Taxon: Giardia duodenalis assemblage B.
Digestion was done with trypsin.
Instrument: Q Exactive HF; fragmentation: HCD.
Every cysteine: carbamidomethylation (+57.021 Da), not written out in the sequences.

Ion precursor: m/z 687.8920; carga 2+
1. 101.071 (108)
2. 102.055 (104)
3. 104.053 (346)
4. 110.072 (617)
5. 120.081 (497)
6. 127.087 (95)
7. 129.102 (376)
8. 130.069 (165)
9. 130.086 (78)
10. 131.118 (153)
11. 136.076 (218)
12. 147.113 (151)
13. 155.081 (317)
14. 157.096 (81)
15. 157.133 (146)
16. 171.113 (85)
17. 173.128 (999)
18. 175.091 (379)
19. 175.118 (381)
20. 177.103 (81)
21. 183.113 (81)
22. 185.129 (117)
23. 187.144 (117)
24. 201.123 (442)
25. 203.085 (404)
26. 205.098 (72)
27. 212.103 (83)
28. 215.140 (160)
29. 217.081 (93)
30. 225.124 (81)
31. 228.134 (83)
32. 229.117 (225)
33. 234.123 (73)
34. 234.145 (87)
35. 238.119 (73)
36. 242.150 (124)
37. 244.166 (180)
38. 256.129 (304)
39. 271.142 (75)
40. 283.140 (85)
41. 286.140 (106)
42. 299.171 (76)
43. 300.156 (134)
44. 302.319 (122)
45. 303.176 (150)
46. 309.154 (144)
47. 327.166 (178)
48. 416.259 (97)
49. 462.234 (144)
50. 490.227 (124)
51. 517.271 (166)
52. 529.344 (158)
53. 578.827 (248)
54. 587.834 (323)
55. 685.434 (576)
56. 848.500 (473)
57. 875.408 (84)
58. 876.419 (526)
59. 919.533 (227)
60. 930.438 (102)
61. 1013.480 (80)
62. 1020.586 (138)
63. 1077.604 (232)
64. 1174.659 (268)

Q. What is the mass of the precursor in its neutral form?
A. A neutral mass of 1373.769 Da follows from (m/z − 1.00728) × 2.

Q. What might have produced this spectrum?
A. SIPGTAYGVLLGAR - 99%

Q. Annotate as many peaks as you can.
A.
175.12 → y1
303.18 → y3
416.26 → y4
529.34 → y5
685.43 → y7
848.50 → y8
919.53 → y9
1020.59 → y10
1077.60 → y11
1174.66 → y12
587.83 → y12 2+
201.12 → b2
578.83 → y12-H2O 2+
183.11 → b2-H2O
173.13 → a2
238.12 → int(PGT-H2O)
242.15 → int(LGA)
256.13 → int(PGT)
327.17 → int(PGTA)
490.23 → int(PGTAY)
136.08 → Y immonium